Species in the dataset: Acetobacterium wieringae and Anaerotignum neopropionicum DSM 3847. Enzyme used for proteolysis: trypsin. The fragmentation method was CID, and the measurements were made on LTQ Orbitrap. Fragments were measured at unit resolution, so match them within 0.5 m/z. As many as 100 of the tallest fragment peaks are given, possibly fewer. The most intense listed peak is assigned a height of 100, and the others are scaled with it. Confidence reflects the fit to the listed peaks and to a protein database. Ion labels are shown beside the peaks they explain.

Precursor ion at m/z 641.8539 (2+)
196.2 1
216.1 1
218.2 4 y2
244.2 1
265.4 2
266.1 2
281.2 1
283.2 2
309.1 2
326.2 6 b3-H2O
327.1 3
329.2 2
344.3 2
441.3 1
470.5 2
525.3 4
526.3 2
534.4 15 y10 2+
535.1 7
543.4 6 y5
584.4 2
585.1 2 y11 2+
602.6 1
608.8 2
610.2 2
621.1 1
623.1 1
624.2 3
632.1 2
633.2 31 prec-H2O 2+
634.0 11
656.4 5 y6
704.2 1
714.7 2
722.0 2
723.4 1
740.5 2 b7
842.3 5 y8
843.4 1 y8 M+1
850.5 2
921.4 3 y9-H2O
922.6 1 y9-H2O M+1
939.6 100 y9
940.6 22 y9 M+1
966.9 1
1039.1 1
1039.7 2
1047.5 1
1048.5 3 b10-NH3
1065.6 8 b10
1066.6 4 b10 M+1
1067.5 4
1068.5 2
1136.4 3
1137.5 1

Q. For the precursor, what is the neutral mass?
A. From (m/z − 1.00728) × 2 we get 1281.693 Da.

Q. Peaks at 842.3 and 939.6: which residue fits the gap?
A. The match is proline (P): gap 97.3, residue mass 97.1.

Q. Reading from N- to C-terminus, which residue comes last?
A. K, that is, lysine.

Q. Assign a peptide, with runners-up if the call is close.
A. NTKPGELPVEAK (0.99)